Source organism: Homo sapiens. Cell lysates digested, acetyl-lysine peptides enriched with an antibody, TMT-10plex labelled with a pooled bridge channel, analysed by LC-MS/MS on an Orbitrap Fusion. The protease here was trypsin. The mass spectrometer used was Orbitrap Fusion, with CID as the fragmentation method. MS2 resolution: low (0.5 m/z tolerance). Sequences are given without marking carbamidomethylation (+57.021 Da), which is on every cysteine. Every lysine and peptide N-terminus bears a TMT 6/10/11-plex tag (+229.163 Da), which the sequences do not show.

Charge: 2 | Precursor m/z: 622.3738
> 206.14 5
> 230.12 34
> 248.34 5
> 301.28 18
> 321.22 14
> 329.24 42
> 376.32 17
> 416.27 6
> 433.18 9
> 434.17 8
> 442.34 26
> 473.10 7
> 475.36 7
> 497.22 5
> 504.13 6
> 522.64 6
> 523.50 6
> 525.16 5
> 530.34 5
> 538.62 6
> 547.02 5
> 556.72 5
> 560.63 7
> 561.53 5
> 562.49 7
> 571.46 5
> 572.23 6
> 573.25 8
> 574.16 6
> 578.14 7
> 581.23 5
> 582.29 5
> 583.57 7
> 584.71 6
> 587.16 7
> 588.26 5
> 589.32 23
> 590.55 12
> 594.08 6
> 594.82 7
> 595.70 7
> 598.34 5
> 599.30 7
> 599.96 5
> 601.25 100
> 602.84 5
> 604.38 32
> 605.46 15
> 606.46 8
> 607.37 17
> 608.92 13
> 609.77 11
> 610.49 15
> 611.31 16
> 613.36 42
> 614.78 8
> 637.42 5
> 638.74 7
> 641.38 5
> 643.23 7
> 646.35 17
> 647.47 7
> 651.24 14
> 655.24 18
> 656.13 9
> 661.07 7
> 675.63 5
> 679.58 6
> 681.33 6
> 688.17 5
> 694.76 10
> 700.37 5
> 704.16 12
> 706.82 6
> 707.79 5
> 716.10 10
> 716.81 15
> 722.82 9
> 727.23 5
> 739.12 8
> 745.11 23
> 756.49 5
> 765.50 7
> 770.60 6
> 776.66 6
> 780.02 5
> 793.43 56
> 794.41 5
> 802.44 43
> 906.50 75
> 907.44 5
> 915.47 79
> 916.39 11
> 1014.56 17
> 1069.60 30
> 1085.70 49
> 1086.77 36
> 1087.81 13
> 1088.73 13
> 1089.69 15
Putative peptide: VLFGFLYR, 0.99
PTMs: only the fixed ones; Monoisotopic mass: 1242.7328 Da; Precursor error: +0.2 ppm; Explained intensity: 38%; Backbone bonds with an ion: 7 of 7; Stretches of unproven order: none
Ions assigned: {"301.28": "a1", "329.24": "b1", "433.18": "y3-H2O", "442.34": "b2", "581.23": "y4-NH3", "589.32": "b3", "598.34": "y4", "613.36": "parent-H2O(2+)", "646.35": "b4", "647.47": "b4 13C", "655.24": "y5", "656.13": "y5 13C", "793.43": "b5", "794.41": "b5 13C", "802.44": "y6", "906.50": "b6", "907.44": "b6 13C", "915.47": "y7", "916.39": "y7 13C", "1069.60": "b7"}